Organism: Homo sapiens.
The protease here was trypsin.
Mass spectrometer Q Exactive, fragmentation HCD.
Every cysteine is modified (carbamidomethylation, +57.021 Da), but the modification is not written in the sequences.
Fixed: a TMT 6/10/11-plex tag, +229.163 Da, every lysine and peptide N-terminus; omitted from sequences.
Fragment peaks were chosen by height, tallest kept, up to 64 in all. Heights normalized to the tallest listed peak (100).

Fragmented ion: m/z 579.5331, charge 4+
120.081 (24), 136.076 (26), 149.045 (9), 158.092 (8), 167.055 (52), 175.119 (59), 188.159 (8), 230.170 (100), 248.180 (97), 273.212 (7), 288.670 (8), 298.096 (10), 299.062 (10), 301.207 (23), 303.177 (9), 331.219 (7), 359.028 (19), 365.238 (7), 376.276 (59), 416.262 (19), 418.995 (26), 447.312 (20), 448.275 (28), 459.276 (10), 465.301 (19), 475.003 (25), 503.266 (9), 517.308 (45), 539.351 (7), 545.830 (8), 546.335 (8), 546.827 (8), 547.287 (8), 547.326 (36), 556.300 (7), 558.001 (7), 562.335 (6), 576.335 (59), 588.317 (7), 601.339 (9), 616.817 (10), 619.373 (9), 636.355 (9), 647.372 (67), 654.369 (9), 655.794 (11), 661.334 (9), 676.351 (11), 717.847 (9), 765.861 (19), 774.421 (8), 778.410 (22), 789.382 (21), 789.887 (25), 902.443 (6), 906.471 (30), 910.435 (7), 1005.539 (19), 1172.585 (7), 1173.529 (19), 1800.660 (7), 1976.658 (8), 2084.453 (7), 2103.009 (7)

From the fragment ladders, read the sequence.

The precursor has m/z 579.5331 and charge 4+, which gives a neutral mass of 2314.103 Da.

Beginning at water plus a proton (19.018), read the y ions from the C-terminus:
y1 175.119: +156.101 = R
y? 303.177: +128.058 = a mass that would fit Q, or A + G
y? 416.262: +113.085 = L/I
y? 517.308: +101.046 = T
y? 654.369: +137.061 = H
y? 1173.529: +519.160 = a gap of unknown composition
Whole peptide (MH+) minus the last y ion: 1141.58 = a gap of unknown composition

b ladder (N-terminus first), start = proton (1.007):
b1 301.207: +300.200 = A with the terminal +229.16
b2 448.275: +147.068 = F
b3 576.335: +128.060 = Q
b4 647.372: +71.037 = A
b5 778.410: +131.038 = M
b6 906.471: +128.061 = Q
b7 1005.539: +99.068 = V

Across the two ladders, b 1005.539 to the complement of y 1173.529: 137.05 = H

These singly charged ions give only part of the sequence: AFQAMQVH[gap 519.160]HTL[gap 128.058]R. L = Leu or Ile.

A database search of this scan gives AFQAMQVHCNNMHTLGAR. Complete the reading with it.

Gap 519.160 -> C(cam)NNM (519.157)
Gap 128.058 -> GA (128.059)
Whole peptide: calculated 2314.108 Da, measured 2314.103.

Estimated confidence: very high, 99%
Fragment annotation:
ion	m/z
y1	175.119
y3	303.177
y4	416.262
y5	517.308
y6	654.369
y10	1173.529
y11^2	655.794
b1	301.207
b2	448.275
b3	576.335
b4	647.372
b5	778.410
b6	906.471
b7	1005.539
b11^2	765.861
y1-NH3	158.092
y6-H2O	636.355
a1	273.212
a4	619.373
imm. F	120.081
whole tag	230.170